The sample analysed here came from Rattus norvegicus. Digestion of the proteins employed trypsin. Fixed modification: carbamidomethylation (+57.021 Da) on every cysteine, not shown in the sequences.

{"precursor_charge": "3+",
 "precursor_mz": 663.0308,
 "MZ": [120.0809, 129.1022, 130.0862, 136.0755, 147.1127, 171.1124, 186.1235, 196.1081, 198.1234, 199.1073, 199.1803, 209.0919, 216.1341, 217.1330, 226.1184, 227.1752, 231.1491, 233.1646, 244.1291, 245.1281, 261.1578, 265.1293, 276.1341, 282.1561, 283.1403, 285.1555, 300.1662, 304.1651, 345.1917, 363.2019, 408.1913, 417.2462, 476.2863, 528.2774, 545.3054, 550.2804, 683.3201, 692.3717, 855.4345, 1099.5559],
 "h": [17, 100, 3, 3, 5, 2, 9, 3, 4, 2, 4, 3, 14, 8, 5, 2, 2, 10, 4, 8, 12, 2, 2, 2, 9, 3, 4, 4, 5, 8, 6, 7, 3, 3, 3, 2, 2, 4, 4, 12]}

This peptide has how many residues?
17 residues long.

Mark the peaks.
- 147.1127: y1 +K
- 261.1578: y2 +N
- 417.2462: y4 +GV
- 545.3054: y5 +Q
- 692.3717: y6 +F
- 855.4345: y7 +Y
- 1099.5559: y9 +PF
- 550.2804: y9 2+
- 216.1341: b2 +SK
- 363.2019: b3 +F
- 476.2863: b4 +L
- 129.1022: y1-H2O
- 130.0862: y1-NH3
- 244.1291: y2-NH3
- 528.2774: y5-NH3
- 198.1234: b2-H2O
- 199.1073: b2-NH3
- 345.1917: b3-H2O
- 285.1555: int. ING
- 300.1662: int. NGK
- 408.1913: int. PFY
- 683.3201: int. PFYFQ
- 120.0809: F immonium
- 136.0755: Y immonium

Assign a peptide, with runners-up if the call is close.
SKFLINGKPFYFQGVNK
Confidence: high

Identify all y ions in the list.
y1, y2, y4, y5, y6, y7 and y9.

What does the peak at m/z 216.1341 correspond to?
At m/z 216.1341 the ion is b2, which denotes the first 2 residues (SK), charge 1+.

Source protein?
Beta-glucuronidase (Gusb, P06760), residues 330 to 346.